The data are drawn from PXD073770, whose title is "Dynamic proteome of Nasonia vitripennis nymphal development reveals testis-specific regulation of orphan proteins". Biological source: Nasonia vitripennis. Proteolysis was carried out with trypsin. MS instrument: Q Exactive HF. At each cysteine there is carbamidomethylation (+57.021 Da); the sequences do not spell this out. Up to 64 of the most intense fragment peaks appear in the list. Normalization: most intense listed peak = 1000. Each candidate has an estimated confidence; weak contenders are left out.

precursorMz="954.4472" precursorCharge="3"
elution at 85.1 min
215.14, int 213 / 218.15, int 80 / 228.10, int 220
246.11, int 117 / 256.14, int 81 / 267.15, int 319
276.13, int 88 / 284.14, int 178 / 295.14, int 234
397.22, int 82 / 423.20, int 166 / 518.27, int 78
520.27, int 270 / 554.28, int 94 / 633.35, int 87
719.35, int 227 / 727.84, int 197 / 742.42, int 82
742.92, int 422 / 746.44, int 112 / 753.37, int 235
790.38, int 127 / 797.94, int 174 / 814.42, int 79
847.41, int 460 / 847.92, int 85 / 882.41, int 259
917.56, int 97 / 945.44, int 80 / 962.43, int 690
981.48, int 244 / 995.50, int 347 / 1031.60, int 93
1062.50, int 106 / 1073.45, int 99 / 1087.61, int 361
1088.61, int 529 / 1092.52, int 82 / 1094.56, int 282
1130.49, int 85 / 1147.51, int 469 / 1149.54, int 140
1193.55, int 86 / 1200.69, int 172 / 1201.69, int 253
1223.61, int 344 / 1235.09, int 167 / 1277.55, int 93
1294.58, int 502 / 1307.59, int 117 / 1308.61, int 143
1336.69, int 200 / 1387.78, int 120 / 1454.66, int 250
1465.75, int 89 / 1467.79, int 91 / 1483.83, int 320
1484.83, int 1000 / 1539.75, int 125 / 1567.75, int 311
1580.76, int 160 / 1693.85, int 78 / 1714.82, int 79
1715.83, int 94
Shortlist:
  SSAFGDLFRPDNFIFGQN[Deamidated]GASNNWAK (0.99)
Modifications: deamidation on N18
Precursor mass error: -0.3 ppm
Share of listed intensity explained: 39%
Backbone bonds with an ion: 15 of 25
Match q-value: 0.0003
Measured neutral mass: 2860.320 Da
Residues the ladder does not order: S1-A3, G5-L7, F8-R9, P10-D11, G16-Q17, S21-N22, N23-W24, A25-K26
Fragment ions:
215.14, int 213 (none) / 218.15, int 80 (y(2)) / 228.10, int 220 (b(3)-H2O)
246.11, int 117 (b(3)) / 256.14, int 81 (none) / 267.15, int 319 (none)
276.13, int 88 (internal-AFG) / 284.14, int 178 (none) / 295.14, int 234 (none)
397.22, int 82 (none) / 423.20, int 166 (none) / 518.27, int 78 (y(4))
520.27, int 270 (none) / 554.28, int 94 (none) / 633.35, int 87 (none)
719.35, int 227 (y(6)) / 727.84, int 197 (b(13)²⁺) / 742.42, int 82 (none)
742.92, int 422 (none) / 746.44, int 112 (none) / 753.37, int 235 (none)
790.38, int 127 (y(7)) / 797.94, int 174 (none) / 814.42, int 79 (none)
847.41, int 460 (y(8)) / 847.92, int 85 (none) / 882.41, int 259 (none)
917.56, int 97 (none) / 945.44, int 80 (none) / 962.43, int 690 (y(9))
981.48, int 244 (b(9)) / 995.50, int 347 (none) / 1031.60, int 93 (none)
1062.50, int 106 (none) / 1073.45, int 99 (y(10)-NH3) / 1087.61, int 361 (none)
1088.61, int 529 (none) / 1092.52, int 82 (y(19)²⁺) / 1094.56, int 282 (none)
1130.49, int 85 (y(11)-NH3) / 1147.51, int 469 (y(11)) / 1149.54, int 140 (none)
1193.55, int 86 (b(11)) / 1200.69, int 172 (none) / 1201.69, int 253 (none)
1223.61, int 344 (none) / 1235.09, int 167 (y(22)²⁺) / 1277.55, int 93 (y(12)-NH3)
1294.58, int 502 (y(12)) / 1307.59, int 117 (b(12)) / 1308.61, int 143 (y(23)²⁺)
1336.69, int 200 (none) / 1387.78, int 120 (none) / 1454.66, int 250 (b(13))
1465.75, int 89 (none) / 1467.79, int 91 (none) / 1483.83, int 320 (none)
1484.83, int 1000 (none) / 1539.75, int 125 (a(14)) / 1567.75, int 311 (b(14))
1580.76, int 160 (none) / 1693.85, int 78 (none) / 1714.82, int 79 (b(15))
1715.83, int 94 (b(15) M+1)